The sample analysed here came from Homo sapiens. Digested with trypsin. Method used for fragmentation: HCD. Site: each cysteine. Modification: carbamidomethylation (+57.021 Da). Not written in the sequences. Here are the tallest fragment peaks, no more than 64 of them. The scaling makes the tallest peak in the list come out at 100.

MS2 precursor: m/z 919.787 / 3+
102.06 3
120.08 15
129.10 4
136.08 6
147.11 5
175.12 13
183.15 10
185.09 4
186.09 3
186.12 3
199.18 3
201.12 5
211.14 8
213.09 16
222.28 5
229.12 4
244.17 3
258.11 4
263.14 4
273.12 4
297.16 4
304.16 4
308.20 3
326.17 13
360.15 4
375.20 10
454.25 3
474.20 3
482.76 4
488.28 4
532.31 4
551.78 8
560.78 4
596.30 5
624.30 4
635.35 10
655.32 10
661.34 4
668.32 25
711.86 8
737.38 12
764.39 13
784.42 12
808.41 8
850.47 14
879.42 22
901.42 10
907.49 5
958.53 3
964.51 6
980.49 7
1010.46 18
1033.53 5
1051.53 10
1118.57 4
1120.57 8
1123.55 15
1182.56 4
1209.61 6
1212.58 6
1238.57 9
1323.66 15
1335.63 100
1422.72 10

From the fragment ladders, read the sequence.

The precursor m/z of 919.787 at charge 3+ translates to a neutral mass of 2756.339 Da.

The y ions, taken from the C-terminus, build up from water plus a proton (19.018):
y1 175.12: +156.10 = R
y2 304.16: +129.04 = E
y3 375.20: +71.04 = A
y4 488.28: +113.08 = L/I
y5 635.35: +147.07 = F
y6 764.39: +129.04 = E
y7 879.42: +115.03 = D
y8 1010.46: +131.04 = M
y9 1123.55: +113.09 = L/I
y10 1238.57: +115.02 = D
y11 1335.63: +97.06 = P
Gap from the last y ion to MH+: 1421.72 = an unassigned stretch

The b series is read from the N-terminus and starts from a proton (1.007):
b2 211.14: +210.13 = possibly L/I + P (order not shown)
b3 308.20: +97.06 = P
b 737.38: +429.18 = an unassigned stretch
b 850.47: +113.09 = L/I
b 907.49: +57.02 = G
b 964.51: +57.02 = G
b 1051.53: +87.02 = S
b 1209.61: +158.08 = possibly A + S, or G + T (order not shown)
b 1323.66: +114.05 = N
b 1422.72: +99.06 = V

Putting the steps together: (210.13 Da)P(429.18 Da)LGGS(158.08 Da)NVPDLMDEFLAER. This is not a full sequence. Any L could be I.

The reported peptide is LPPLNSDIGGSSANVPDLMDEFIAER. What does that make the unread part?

Gap 210.13 -> LP (210.137)
Gap 429.18 -> LNSD (429.186)
Gap 158.08 -> SA (158.069)
Whole peptide: calculated 2756.333 Da, measured 2756.339.

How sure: highly likely
Peak annotations: imm. E (102.06) | imm. F (120.08) | y1 (175.12) | a2 (183.15) | internal PD-CO (185.09) | internal AN (186.09) | internal DI-CO (201.12) | b2 (211.14) | internal PD (213.09) | internal DI (229.12) | internal SAN (273.12) | y2 (304.16) | b3 (308.20) | internal PDL (326.17) | internal SSAN (360.15) | y3 (375.20) | y4 (488.28) | internal PPLNSD (624.30) | y5 (635.35) | y11^2 (668.32) | b7 (737.38) | y6 (764.39) | b8 (850.47) | y7 (879.42) | b9 (907.49) | b10 (964.51) | y8 (1010.46) | b11-H2O (1033.53) | b11 (1051.53) | b12-H2O (1120.57) | y9 (1123.55) | b13 (1209.61) | y10 (1238.57) | b14 (1323.66) | y11 (1335.63) | b15 (1422.72)